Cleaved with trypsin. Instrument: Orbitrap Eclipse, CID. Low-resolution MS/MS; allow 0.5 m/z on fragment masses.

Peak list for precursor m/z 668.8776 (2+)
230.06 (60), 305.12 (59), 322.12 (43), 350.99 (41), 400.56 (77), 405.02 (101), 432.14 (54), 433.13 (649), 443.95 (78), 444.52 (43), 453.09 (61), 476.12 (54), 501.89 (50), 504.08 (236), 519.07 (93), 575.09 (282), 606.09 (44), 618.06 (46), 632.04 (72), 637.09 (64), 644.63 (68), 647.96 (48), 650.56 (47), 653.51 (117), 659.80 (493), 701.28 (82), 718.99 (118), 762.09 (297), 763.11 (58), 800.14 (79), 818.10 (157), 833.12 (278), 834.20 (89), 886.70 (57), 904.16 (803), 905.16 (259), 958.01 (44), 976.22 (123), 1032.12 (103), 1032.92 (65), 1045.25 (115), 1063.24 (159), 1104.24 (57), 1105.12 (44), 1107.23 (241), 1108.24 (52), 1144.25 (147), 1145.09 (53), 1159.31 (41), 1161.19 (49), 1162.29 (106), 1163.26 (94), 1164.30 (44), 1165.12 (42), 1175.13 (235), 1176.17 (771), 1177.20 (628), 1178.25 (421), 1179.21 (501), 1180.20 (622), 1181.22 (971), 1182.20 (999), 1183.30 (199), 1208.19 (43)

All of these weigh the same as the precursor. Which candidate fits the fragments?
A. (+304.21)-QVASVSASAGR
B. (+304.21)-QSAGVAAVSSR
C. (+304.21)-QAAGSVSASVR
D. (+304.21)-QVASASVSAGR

Pick C, (+304.21)-QAAGSVSASVR.

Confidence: 99%
Annotated peaks: {"519.07": "y5", "618.06": "y6", "762.09": "y8", "833.12": "y9", "904.16": "y10", "433.13": "b1", "504.08": "b2", "575.09": "b3", "632.04": "b4", "718.99": "b5", "818.10": "b6", "976.22": "b8", "1063.24": "b9", "1162.29": "b10", "501.89": "y5-NH3", "800.14": "b6-H2O", "1045.25": "b9-H2O", "1144.25": "b10-H2O", "405.02": "a1", "476.12": "a2", "659.80": "p-H2O²⁺", "763.11": "y8 M+1", "834.20": "y9 M+1", "1145.09": "b10-H2O M+1", "1163.26": "b10 M+1"}